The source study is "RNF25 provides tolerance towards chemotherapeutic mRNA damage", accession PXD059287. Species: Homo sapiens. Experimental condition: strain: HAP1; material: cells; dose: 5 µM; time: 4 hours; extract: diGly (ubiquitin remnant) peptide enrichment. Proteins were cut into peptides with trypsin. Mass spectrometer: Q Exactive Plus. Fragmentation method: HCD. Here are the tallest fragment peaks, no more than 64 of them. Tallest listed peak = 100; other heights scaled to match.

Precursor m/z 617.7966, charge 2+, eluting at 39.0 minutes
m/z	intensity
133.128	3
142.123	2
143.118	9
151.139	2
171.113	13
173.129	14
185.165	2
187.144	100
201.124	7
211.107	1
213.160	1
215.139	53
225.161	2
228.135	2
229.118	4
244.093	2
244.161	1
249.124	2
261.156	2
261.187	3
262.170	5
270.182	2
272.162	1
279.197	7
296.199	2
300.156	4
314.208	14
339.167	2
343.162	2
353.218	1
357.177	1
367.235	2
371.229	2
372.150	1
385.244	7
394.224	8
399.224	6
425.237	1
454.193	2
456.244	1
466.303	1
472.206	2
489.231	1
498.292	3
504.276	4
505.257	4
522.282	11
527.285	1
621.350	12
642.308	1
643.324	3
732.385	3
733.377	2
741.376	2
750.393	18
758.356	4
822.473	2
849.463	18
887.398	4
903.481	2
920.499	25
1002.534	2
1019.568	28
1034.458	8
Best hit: TVFEDTVEER(+10) (toss-up)
Matched peaks: 643.324 y5; 758.356 y6 +D; 887.398 y7 +E; 1034.458 y8 +F; 201.124 b2 +TV; 173.129 a2